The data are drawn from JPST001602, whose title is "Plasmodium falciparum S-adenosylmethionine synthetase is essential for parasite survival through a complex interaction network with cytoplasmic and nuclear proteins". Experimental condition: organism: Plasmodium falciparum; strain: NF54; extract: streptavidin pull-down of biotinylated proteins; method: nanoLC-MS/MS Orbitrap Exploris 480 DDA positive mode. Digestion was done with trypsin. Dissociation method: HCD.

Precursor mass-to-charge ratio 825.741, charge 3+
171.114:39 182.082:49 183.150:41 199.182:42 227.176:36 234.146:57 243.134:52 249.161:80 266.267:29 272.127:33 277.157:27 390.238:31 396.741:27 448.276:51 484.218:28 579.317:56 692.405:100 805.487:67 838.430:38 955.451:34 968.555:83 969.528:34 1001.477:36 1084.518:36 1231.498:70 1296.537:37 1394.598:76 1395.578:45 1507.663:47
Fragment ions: 234.15: y2 +SK; 448.28: y4 +TL; 579.32: y5 +M; 692.41: y6 +L; 805.49: y7 +L; 968.56: y8 +Y; 272.13: b3 +VGD; 1231.50: b11; 1507.66: b13 +YI; 199.18: internal-LL-CO; 227.18: internal-LL; 243.13: internal-IE; 249.16: internal-YI-CO; 277.16: internal-YI; 390.24: internal-IYL
Ranking:
1. VGDIEFHAC(+57.02)SDYIYLLMTLSK (prob. 90%)
Mods: carbamidomethylation on C9
Theoretical neutral mass: 2474.1862 Da
Intensity explained: 60%
Bond coverage: 8 of 20
Precursor neutral mass: 2474.201 Da